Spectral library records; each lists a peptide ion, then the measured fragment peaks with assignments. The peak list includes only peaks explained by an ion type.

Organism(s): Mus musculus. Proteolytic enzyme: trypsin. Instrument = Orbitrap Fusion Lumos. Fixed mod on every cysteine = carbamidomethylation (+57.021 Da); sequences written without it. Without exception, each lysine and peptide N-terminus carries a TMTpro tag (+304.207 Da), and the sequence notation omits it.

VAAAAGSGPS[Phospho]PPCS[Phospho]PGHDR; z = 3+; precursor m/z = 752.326
175.118 / 22 [y1]
290.145 / 10 [y2]
305.214 / 13 [cleaved tag]
325.653 / 8 [y6-H3PO4++]
376.287 / 10 [a1]
404.282 / 32 [b1]
427.204 / 6 [y3]
475.319 / 31 [b2]
503.183 / 5 [y8++]
546.356 / 67 [b3]
581.278 / 76 [y5]
589.398 / 6 [a4]
617.393 / 100 [b4]
650.299 / 11 [y6-H3PO4]
688.430 / 47 [b5]
745.451 / 29 [b6]
804.489 / 8 [a7]
810.329 / 12 [y7-H3PO4]
814.472 / 7 [b7-H2O]
832.483 / 32 [b7]
871.494 / 27 [b8-H2O]
889.504 / 38 [b8]
907.382 / 52 [y8-H3PO4]
1004.435 / 72 [y9-H3PO4]
1005.358 / 22 [y8]
1055.578 / 14 [b10-H3PO4]
1102.411 / 40 [y9]
Confidence in the match: very high, 99%